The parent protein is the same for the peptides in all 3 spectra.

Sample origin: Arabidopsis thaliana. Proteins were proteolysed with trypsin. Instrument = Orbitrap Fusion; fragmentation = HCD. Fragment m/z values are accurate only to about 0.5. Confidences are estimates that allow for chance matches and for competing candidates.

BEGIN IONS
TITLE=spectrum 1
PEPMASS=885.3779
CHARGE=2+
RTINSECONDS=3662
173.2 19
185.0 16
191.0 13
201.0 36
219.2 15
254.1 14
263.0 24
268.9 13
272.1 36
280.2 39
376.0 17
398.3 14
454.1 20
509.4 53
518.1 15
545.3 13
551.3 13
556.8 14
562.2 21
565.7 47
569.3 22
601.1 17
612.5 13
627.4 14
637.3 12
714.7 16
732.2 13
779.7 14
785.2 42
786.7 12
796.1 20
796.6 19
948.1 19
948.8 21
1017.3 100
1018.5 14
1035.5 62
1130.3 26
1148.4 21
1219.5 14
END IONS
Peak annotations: 280.2 y2, 551.3 y5, 268.9 b2, 454.1 b4, 569.3 b5, 785.2 b7, 948.1 b8, 1035.5 b9, 1148.4 b10, 1219.5 b11, 263.0 y2-NH3, 1017.3 b9-H2O, 1130.3 b10-H2O, 1018.5 b9-H2O 13C
Candidate: HMNADTDYSIAEAAFN, 0.99

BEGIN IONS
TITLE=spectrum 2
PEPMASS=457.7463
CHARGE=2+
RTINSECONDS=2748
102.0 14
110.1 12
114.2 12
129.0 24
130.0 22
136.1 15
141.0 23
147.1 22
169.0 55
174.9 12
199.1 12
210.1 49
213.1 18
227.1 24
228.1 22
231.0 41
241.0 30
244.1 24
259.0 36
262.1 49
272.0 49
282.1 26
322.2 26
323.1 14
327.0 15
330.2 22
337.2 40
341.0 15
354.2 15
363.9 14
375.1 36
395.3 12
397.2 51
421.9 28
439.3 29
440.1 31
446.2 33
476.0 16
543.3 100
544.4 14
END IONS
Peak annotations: 147.1 y1, 262.1 y2, 375.1 y3, 446.2 y4, 543.3 y5, 272.0 y5^2, 259.0 b2, 244.1 y2-H2O, 241.0 b2-H2O, 354.2 b3-H2O, 102.0 a1, 231.0 a2, 544.4 y5 13C
Candidate: EEIPALDK, 0.99

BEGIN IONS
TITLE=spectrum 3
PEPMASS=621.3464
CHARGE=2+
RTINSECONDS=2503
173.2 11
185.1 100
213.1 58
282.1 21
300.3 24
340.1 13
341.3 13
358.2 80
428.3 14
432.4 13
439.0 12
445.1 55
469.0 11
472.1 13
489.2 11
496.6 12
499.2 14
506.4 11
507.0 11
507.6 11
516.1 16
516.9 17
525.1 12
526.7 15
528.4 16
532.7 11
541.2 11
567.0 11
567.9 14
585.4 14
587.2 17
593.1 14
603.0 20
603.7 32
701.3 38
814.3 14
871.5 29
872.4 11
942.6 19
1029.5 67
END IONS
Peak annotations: 358.2 y3, 445.1 y4, 516.1 y5, 587.2 y6, 701.3 y7, 814.3 y8, 871.5 y9, 942.6 y10, 1029.5 y11, 213.1 b2, 300.3 b3, 428.3 b5, 541.2 b6, 340.1 y3-H2O, 499.2 y5-NH3, 282.1 b3-H2O, 185.1 a2, 872.4 y9 13C
Candidate: VLSAGINAASPNK, 0.99

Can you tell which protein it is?
Maltose/maltodextrin-binding periplasmic protein (malE, P0AEX9, Escherichia coli).

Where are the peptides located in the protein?
EEIPALDK (156-163), HMNADTDYSIAEAAFN (229-244), VLSAGINAASPNK (287-299).

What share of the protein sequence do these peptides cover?
They account for 37 of the protein's 396 residues (9%).